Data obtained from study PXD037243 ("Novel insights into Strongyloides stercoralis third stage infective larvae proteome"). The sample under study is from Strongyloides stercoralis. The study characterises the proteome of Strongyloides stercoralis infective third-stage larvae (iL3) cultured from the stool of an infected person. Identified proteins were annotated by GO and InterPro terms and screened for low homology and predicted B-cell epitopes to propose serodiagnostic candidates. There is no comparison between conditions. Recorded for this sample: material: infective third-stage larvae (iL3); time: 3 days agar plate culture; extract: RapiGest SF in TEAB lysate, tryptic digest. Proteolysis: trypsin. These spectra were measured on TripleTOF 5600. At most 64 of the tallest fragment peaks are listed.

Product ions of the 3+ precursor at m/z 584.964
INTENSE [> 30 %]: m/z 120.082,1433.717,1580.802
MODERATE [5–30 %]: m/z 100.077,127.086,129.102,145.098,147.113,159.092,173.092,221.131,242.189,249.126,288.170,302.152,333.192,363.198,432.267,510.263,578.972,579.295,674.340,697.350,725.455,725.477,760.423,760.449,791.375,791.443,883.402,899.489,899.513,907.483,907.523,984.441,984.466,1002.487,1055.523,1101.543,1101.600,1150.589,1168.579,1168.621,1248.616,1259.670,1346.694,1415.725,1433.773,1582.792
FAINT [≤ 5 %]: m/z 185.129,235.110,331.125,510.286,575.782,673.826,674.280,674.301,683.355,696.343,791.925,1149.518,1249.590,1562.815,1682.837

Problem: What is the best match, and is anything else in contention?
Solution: ATFSSGTGHFTQVVWK
Reliability: almost certain, 99%

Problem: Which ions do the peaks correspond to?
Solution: 1580.802 (y14) | 1433.717 (y13) | 120.082 (imm. F) | 333.192 (y2) | 1346.694 (y12) | 145.098 (a2) | 173.092 (b2) | 221.131 (int TF-CO) | 302.152 (b3-H2O) | 1259.670 (y11) | 432.267 (y3) | 1415.725 (y13-H2O) | 159.092 (imm. W) | 147.113 (y1) | 579.295 (prec-NH3^3) | 249.126 (int TF) | 129.102 (y1-H2O) | 1101.600 (y9) | 760.423 (y6) | 235.110 (int FS)

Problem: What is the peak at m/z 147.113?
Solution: At m/z 147.113 the ion is y1, which denotes the last residue (K), charge 1+.

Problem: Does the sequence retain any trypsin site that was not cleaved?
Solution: None present.